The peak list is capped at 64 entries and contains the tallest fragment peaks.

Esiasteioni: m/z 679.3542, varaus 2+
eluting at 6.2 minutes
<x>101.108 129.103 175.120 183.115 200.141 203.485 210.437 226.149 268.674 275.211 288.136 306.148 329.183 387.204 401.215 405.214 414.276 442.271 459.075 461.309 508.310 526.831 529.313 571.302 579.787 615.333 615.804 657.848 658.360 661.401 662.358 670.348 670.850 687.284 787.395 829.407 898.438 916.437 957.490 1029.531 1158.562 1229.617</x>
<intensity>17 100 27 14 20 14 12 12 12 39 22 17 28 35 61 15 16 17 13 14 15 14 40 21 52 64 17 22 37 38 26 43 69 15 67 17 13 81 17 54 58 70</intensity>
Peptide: KAELEEEKPER
Confidence: confident, 99%
Theoretical neutral mass: 1356.6885 Da
Precursor error: +3.9 ppm
Backbone bonds with an ion: 9 of 10
Protein: ABC transporter (DEACI_2874, A0A8S0WZW2)
Protein positions: 551-561
Species: Acididesulfobacillus acetoxydans
Fragment ions: 916.437 y7, 1229.617 y10, 670.850 parent-17^2+, 787.395 y6, 401.215 y3, 1158.562 y9, 1029.531 y8, 579.787 y9^2+, 670.348 parent-18^2+, 529.313 y4, 658.360 y5, 329.183 b3, 175.120 y1, 571.302 b5, 200.141 b2, 442.271 b4, 829.407 b7, 101.108 a1, 957.490 b8, 414.276 a4, 183.115 b2-17, 898.438 y7-18

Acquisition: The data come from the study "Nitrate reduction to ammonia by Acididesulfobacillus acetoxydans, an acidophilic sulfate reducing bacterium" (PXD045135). Species sampled: Acididesulfobacillus acetoxydans. Sample details: strain: DSM 29876; material: cells; medium: anoxic basal medium with glycerol and yeast extract; time: mid-exponential phase; treatment: sulfate as electron acceptor (20 mM sulfate). Digestion of the proteins employed trypsin. Instrument: Orbitrap Exploris 480; fragmentation: HCD.